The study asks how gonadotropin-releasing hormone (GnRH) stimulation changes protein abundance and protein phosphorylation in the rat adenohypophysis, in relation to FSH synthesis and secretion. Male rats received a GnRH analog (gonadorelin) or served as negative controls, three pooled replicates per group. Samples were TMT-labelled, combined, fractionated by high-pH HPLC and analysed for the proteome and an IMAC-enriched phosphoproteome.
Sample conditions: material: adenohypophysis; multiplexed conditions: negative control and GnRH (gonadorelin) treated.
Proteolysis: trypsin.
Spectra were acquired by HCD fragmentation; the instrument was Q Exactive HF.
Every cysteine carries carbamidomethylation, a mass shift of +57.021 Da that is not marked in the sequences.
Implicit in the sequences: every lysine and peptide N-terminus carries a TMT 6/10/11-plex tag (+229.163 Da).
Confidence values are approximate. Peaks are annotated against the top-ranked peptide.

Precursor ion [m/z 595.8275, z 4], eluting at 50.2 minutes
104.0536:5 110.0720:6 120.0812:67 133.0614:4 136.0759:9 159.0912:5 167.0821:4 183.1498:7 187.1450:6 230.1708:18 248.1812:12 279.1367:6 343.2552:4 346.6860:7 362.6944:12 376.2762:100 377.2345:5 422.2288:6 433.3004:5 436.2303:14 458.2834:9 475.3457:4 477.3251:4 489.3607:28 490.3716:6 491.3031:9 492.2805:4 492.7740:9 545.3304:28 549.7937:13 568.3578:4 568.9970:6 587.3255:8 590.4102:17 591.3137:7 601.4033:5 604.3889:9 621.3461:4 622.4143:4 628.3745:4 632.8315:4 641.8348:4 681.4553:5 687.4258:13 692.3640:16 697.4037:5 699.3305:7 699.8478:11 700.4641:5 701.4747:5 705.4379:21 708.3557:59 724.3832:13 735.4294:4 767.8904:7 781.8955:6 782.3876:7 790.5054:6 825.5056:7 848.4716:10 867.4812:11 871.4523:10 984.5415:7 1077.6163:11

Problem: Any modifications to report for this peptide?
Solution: Yes. On the peptide: deamidation on N2.

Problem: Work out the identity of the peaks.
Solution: 376.2762 is y1+ +K; 489.3607 is y2+ +I; 590.4102 is y3+ +T; 705.4379 is y4+ +D; 343.2552 is b1+ +L; 458.2834 is b2+ +N[Deamidated]; 587.3255 is b3+ +E; 724.3832 is b4+ +H; 362.6944 is b4++; 871.4523 is b5+ +F; 436.2303 is b5++; 984.5415 is b6+ +L; 492.7740 is b6++; 549.7937 is b7++ +N; 708.3557 is b10++ +TTD; 781.8955 is b11++ +F; 687.4258 is y4-H2O+; 641.8348 is b9-H2O++; 699.8478 is b10-NH3++; 110.0720 is Imm-H; 120.0812 is Imm-F; 230.1708 is intact tag

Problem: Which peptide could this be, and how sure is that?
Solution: LN[Deamidated]EHFLNTTDFLDTIK
Confidence in the match: firm, 99%

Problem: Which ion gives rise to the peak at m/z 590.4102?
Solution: At m/z 590.4102: y3+, corresponding to the last 3 residues (TIK), charge 1+.